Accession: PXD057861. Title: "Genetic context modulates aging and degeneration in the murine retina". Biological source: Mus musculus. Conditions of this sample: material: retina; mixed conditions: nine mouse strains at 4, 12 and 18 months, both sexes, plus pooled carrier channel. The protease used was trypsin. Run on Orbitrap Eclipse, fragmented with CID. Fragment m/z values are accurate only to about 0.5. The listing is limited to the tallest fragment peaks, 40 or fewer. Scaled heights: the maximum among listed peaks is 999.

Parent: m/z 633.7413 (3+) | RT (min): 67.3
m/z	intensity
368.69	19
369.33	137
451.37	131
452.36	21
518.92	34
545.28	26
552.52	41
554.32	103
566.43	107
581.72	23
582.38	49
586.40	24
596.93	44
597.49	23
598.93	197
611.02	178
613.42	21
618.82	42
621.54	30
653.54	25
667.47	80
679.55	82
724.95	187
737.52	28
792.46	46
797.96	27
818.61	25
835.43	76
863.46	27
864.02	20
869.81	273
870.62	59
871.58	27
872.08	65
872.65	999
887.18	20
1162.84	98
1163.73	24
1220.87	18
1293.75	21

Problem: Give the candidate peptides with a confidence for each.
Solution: [+304.2071]-K[+304.2071]PTTALLDK[+304.2071]
Estimated probability: 0.99

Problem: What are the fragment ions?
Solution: 369.33 -> b1++ | 451.37 -> y1+ | 452.36 -> y1+ isotope | 518.92 -> b4++ | 554.32 -> b5++ | 566.43 -> y2+ | 611.02 -> b6++ | 667.47 -> b7++ | 679.55 -> y3+ | 724.95 -> b8++ | 737.52 -> b1+ | 792.46 -> y4+ | 863.46 -> y5+ | 1162.84 -> y8+ | 1163.73 -> y8+ isotope | 1220.87 -> b6+

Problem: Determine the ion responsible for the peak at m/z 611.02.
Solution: The peak at m/z 611.02 is the ion b6++, which here means the first 6 residues (KPTTAL), charge 2+.

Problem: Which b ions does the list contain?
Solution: b1, b4, b5, b6, b7 and b8.